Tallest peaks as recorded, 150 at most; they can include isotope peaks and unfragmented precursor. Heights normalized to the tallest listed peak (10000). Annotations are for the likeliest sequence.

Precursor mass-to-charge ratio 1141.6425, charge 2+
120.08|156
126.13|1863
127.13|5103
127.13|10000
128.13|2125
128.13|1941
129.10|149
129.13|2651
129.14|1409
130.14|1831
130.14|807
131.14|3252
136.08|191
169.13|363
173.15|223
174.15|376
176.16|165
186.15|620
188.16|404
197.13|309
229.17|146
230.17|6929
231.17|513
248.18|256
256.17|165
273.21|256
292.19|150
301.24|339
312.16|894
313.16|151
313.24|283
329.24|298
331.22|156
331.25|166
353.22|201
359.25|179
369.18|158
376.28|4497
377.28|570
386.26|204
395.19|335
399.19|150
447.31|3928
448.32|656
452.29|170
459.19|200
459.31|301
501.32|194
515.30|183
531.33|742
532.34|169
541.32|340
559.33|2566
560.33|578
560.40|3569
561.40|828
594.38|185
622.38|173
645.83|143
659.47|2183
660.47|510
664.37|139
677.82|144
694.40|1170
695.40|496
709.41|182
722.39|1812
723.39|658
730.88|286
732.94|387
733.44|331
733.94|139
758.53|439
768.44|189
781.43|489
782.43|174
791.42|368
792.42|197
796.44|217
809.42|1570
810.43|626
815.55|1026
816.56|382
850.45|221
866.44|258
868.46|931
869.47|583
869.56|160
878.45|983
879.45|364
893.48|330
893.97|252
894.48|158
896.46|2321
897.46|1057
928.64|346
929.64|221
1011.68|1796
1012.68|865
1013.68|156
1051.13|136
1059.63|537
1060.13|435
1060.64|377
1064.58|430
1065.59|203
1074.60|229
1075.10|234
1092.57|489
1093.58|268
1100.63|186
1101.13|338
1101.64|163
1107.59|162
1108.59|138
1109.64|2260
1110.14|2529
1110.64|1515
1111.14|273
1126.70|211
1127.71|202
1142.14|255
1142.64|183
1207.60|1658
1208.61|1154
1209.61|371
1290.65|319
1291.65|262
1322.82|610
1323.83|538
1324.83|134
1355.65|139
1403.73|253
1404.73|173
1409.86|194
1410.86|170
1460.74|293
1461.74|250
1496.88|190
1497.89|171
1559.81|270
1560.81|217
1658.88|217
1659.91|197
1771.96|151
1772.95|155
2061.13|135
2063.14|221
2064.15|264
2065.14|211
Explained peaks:
376.28: y1
447.31: y2
560.40: y3
659.47: y4
758.53: y5
815.55: y6
928.64: y7
331.22: b1
559.33: b2
722.39: b3
809.42: b4
896.46: b5
1092.57: b7
1207.60: b8
677.82: b9^2+
359.25: y1-NH3
1011.68: y8-CH4SO
1126.70: y9-CH4SO
1322.82: y11-CH4SO
1409.86: y12-CH4SO
1496.88: y13-CH4SO
541.32: b2-H2O
791.42: b4-H2O
878.45: b5-H2O
1290.65: b9-CH4SO
1403.73: b10-CH4SO
1460.74: b11-CH4SO
1559.81: b12-CH4SO
1658.88: b13-CH4SO
1771.96: b14-CH4SO
531.33: a2
694.40: a3
781.43: a4
868.46: a5
1064.58: a7
1109.64: p-CH4SO^2+
169.13: PV-CO internal
197.13: PV internal
256.17: GVV internal
312.16: PVD internal
399.19: SPVD internal
459.19: PVDM[Oxidation] internal
136.08: immonium Y
230.17: tag ion
126.13: tag reporter
127.13: tag reporter
127.13: tag reporter
128.13: tag reporter
128.13: tag reporter
129.13: tag reporter
129.14: tag reporter
130.14: tag reporter
130.14: tag reporter
131.14: tag reporter
231.17: tag ion isotope
313.16: PVD internal isotope
377.28: y1 isotope
448.32: y2 isotope
532.34: a2 isotope
560.33: b2 isotope
561.40: y3 isotope
660.47: y4 isotope
695.40: a3 isotope
723.39: b3 isotope
782.43: a4 isotope
792.42: b4-H2O isotope
810.43: b4 isotope
816.56: y6 isotope
869.47: a5 isotope
879.45: b5-H2O isotope
897.46: b5 isotope
929.64: y7 isotope
1012.68: y8-CH4SO isotope
1013.68: y8-CH4SO 2nd isotope
1065.59: a7 isotope
1093.58: b7 isotope
1110.14: p-CH4SO^2+ isotope
1110.64: p-CH4SO^2+ 2nd isotope
1111.14: p-CH4SO^2+ 3rd isotope
1127.71: y9-CH4SO isotope
1208.61: b8 isotope
1209.61: b8 2nd isotope
1291.65: b9-CH4SO isotope
1323.83: y11-CH4SO isotope
1324.83: y11-CH4SO 2nd isotope
1404.73: b10-CH4SO isotope
1410.86: y12-CH4SO isotope
1461.74: b11-CH4SO isotope
1497.89: y13-CH4SO isotope
1560.81: b12-CH4SO isotope
1772.95: b14-CH4SO isotope
Peptide candidates:
1. [TMT6plex]-TK[Succinyl]YSSPVDM[Oxidation]LGVVLAK[TMT6plex] 90%
Modified residues: a TMT 6/10/11-plex tag on the N-terminus, succinylation on K2, oxidation on M9 and a TMT 6/10/11-plex tag on K16 | Theoretical neutral mass: 2281.2645 Da | Precursor mass error: +2.6 ppm | Cleavages seen: 14 of 15 | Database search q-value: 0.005 | Protein match: Nebulin (Neb, A0A571BF58) | Species: Mus musculus

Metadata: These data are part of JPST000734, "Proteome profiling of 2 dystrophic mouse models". The sample was obtained from Mus musculus. Sample details: strain: C57BL/6 background; material: tibialis anterior muscle; health: mixed: healthy and Duchenne muscular dystrophy models; time: 16 weeks of age; multiplexed genotypes: wild type, mdx, mdx52 (3 mice each); fraction: IEF fraction 37. Proteins were proteolysed with trypsin. Mass spectrometer Q Exactive, fragmentation HCD.